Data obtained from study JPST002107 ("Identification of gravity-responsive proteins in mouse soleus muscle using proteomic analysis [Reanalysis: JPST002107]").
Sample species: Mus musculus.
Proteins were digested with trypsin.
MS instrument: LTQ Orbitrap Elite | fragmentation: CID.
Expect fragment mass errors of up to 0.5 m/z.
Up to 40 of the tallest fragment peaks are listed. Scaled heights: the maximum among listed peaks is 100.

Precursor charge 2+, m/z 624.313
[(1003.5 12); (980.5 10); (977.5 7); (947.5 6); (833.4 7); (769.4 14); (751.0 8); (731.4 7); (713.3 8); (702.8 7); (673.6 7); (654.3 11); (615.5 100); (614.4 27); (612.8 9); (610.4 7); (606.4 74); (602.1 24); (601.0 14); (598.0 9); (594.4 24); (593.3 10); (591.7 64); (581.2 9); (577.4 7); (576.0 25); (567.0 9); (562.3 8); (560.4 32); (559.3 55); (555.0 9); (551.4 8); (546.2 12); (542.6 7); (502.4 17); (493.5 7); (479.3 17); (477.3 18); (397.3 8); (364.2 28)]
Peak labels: 493.5 y8-18(2+), 502.4 y8(2+), 551.4 b9(2+), 576.0 y9(2+), 577.4 y4-17, 594.4 y4, 615.5 prec-18(2+), 654.3 b6, 731.4 y5, 1003.5 y8
ID: PFGNTHNK(cm)FK
Posterior probability: 70%